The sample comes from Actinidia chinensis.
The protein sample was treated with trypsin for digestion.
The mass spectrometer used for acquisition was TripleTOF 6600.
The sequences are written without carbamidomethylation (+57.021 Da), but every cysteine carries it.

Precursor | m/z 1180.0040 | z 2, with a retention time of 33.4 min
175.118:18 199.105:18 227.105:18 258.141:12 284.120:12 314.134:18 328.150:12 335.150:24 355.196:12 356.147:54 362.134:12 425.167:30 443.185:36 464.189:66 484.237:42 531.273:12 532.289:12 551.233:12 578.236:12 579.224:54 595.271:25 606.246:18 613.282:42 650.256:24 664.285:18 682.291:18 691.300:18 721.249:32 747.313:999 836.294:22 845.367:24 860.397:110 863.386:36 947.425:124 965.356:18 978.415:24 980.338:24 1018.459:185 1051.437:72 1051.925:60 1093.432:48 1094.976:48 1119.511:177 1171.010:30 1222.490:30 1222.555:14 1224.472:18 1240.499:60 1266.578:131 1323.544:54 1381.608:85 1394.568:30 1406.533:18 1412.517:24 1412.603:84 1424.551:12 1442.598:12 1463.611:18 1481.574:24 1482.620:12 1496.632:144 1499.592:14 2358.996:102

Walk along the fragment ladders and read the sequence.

Charge 2+ and m/z 1180.0040 put the neutral mass of the precursor at 2357.993 Da.

y series from the C-terminal end, starting value H2O + H+ (19.018):
y1 175.118: +156.100 = R
y2 335.150: +160.032 = C(+57.02)
y3 464.189: +129.039 = E
y4 579.224: +115.035 = D
y5 650.256: +71.032 = A
y6 747.313: +97.057 = P
y7 860.397: +113.084 = L/I
y8 947.425: +87.028 = S
y9 1018.459: +71.034 = A
y10 1119.511: +101.052 = T
y11 1266.578: +147.067 = F
y12 1381.608: +115.030 = D
y13 1496.632: +115.024 = D
From the last y ion to the intact peptide (MH+): 862.37 = residues not identified by this step

With a proton (1.007) as the starting point, the b ladder from the N-terminus reads:
b? 258.141: +257.134 = a gap consistent with A + W, or E + K, or R + T
b? 355.196: +97.055 = P
b? 484.237: +129.041 = E
b? 613.282: +129.045 = E
b? 863.386: +250.104 = a gap consistent with S + Y
b? 978.415: +115.029 = D
b? 1093.432: +115.017 = D
b? 1240.499: +147.067 = F
b? 1412.603: +172.104 = a gap consistent with A + T

Combined: {257.134}PEE{250.104}DDFTASLPADECR. These steps give only the mass of each gap. L = Leu or Ile.

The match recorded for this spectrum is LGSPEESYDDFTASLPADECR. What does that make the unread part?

The gap of 257.134 is LGS, calculated 257.138.
The gap of 250.104 is SY, calculated 250.095.
The peptide's calculated mass is 2357.996 Da.

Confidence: 0.99
Annotated peaks: y1 175.12 | int PE 227.11 | b3 258.14 | int SPE 314.13 | y2 335.15 | b4 355.20 | int PEE 356.15 | y3 464.19 | b5 484.24 | y4 579.22 | b6-H2O 595.27 | b6 613.28 | y5 650.26 | y12-H2O++ 682.29 | y12++ 691.30 | y6 747.31 | b8-H2O 845.37 | y7 860.40 | b8 863.39 | y8 947.43 | b9 978.42 | y9 1018.46 | y18++ 1051.44 | b10 1093.43 | y10 1119.51 | precursor-H2O++ 1171.01 | b11-H2O 1222.49 | b11 1240.50 | y11 1266.58 | b12-H2O 1323.54 | y12 1381.61 | b13-H2O 1394.57 | b13 1412.60 | y13 1496.63 | b14 1499.59 | precursor 2359.00